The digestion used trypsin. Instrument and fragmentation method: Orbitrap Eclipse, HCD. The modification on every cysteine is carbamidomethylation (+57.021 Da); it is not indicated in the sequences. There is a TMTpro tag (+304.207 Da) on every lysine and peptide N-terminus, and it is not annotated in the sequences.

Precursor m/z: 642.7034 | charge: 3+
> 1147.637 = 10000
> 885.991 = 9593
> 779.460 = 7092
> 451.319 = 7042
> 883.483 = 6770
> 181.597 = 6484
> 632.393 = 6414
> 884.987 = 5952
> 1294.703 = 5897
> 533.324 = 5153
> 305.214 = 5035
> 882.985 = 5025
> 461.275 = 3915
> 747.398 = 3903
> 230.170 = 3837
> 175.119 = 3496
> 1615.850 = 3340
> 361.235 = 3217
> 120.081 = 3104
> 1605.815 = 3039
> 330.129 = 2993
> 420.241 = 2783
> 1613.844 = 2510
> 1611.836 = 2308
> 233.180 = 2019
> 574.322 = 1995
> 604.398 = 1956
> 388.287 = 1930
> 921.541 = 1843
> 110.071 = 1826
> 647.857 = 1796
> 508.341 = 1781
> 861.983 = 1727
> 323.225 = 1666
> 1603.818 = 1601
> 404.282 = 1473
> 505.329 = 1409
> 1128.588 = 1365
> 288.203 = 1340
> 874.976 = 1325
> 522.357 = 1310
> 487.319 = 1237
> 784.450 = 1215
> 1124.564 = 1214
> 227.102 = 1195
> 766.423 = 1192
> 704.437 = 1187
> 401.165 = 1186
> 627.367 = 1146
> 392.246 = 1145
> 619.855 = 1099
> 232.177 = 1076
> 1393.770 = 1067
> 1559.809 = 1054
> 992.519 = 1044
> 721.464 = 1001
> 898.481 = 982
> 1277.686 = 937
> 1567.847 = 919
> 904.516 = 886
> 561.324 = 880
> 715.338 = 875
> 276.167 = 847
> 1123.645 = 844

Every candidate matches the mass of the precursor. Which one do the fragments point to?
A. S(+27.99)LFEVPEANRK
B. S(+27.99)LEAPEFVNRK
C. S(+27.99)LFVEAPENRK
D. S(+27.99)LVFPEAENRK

Pick D, S(+27.99)LVFPEAENRK.

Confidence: 85%
Peak assignments: 451.319 (y1) | 721.464 (y3) | 361.235 (y3++) | 921.541 (y5) | 461.275 (y5++) | 1147.637 (y7) | 574.322 (y7++) | 1294.703 (y8) | 647.857 (y8++) | 1393.770 (y9) | 420.241 (b1) | 533.324 (b2) | 632.393 (b3) | 779.460 (b4) | 704.437 (y3-NH3) | 904.516 (y5-NH3) | 1277.686 (y8-NH3) | 392.246 (a1) | 505.329 (a2) | 604.398 (a3) | 227.102 (internal PE) | 330.129 (internal EAE) | 120.081 (imm F) | 305.214 (intact tag)